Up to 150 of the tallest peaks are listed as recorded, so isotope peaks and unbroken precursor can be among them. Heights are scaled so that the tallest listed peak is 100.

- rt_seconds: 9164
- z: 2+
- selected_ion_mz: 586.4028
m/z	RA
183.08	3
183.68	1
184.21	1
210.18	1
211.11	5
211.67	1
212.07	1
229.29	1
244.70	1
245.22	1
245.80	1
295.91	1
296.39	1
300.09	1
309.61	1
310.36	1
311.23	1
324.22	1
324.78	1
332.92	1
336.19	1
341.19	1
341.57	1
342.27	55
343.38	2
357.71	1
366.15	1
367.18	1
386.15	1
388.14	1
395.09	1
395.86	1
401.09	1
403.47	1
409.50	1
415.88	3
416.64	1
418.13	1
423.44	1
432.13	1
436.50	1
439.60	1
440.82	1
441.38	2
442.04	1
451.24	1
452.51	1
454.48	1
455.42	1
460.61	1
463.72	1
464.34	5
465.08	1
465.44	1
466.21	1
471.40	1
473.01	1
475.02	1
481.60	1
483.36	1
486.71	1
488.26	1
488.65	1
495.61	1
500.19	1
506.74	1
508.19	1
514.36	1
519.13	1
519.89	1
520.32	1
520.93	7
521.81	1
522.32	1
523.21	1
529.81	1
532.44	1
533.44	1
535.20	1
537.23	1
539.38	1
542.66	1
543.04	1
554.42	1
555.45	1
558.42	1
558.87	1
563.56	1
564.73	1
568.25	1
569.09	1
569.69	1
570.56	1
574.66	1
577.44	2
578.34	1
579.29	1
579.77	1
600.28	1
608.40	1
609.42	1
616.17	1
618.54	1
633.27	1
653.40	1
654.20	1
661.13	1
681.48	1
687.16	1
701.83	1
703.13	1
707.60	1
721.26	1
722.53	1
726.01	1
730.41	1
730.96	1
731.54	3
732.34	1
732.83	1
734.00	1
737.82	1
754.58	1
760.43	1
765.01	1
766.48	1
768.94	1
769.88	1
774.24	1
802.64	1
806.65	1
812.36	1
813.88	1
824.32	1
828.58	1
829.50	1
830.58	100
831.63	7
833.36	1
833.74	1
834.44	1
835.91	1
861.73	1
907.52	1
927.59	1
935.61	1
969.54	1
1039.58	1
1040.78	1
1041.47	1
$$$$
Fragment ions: 342.27 is y_3, 731.54 is b_4, 830.58 is b_5, 831.63 is b_5 M+1
Leading candidate: [TMTpro]-TLVLVPLL
How sure: probable
Other candidates: nothing close
Calculated monoisotopic mass: 1170.7912 Da
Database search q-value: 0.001
Neutral mass: 1170.791 Da

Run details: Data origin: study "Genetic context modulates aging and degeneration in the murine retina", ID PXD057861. Material from Mus musculus was analysed. Sample details: material: retina; mixed conditions: nine mouse strains at 4, 12 and 18 months, both sexes, plus pooled carrier channel. The proteins were cleaved with trypsin. Acquisition: CID on Orbitrap Eclipse. Expect fragment mass errors of up to 0.5 m/z.